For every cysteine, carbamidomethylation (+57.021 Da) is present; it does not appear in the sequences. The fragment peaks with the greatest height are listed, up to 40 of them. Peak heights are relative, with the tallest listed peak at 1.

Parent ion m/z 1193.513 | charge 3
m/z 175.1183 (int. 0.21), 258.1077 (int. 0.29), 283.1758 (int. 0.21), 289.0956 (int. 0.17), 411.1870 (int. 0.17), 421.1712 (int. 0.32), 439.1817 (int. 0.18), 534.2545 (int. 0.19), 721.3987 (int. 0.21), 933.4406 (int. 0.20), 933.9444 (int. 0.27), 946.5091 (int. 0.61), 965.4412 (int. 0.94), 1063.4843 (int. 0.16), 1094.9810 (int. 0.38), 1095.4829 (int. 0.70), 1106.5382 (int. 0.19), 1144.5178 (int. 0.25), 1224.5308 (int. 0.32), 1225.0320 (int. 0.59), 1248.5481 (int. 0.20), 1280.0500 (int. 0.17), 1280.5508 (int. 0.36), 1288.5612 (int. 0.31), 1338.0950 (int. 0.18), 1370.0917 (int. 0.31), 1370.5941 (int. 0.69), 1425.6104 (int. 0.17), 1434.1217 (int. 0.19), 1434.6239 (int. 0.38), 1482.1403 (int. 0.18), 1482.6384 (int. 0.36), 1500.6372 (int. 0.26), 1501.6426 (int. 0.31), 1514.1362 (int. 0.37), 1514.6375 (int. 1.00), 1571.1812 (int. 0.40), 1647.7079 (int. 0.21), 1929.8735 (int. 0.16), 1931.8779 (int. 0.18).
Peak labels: no assignments
What it could be: no peptide assigned
Measured neutral mass: 3577.517 Da

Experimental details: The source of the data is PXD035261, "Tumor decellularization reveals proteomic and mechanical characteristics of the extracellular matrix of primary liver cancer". Source species: Homo sapiens. Protease: trypsin. Fragmentation by HCD; spectra measured on Orbitrap Fusion Lumos.